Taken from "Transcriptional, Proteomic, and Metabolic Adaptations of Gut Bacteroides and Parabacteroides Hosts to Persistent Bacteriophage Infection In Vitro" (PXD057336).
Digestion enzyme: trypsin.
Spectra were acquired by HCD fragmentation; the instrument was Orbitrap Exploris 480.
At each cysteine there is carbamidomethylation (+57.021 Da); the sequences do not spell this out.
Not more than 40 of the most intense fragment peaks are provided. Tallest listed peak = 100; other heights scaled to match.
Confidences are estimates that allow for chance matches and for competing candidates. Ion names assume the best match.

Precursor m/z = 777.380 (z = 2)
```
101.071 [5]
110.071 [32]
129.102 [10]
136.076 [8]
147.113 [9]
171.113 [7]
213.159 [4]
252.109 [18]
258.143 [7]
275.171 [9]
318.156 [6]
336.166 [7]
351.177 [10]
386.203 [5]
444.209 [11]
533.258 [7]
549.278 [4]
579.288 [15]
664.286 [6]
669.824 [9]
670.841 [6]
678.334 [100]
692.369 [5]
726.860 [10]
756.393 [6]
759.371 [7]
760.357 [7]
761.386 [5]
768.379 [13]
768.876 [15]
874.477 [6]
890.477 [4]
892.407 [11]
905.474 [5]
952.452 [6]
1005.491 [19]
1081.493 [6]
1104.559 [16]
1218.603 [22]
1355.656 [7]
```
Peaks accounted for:
- imm Q, 101.071
- imm H, 110.071
- y1-H2O, 129.102
- y1, 147.113
- a2, 171.113
- int(VI), 213.159
- int(HN), 252.109
- y2-NH3, 258.143
- y2, 275.171
- b3-H2O, 318.156
- b3, 336.166
- int(HNV), 351.177
- y3-H2O, 386.203
- y4, 533.258
- b5, 549.278
- y11-NH3++, 669.824
- y11++, 678.334
- y12++, 726.860
- b7-H2O, 759.371
- b7-NH3, 760.357
- prec-H2O++, 768.379
- prec-NH3++, 768.876
- b8, 890.477
- y7, 892.407
- y8, 1005.491
- y9, 1104.559
- y10, 1218.603
- y11, 1355.656
ID: TPHNVIDIMEEQK [high, 90%]
Modified residues: none; Chemical formula: C66H108N18O23S; Explained intensity: 82%; Backbone bonds with an ion: 10 of 12; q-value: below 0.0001; Order not shown by the fragments: D7-I8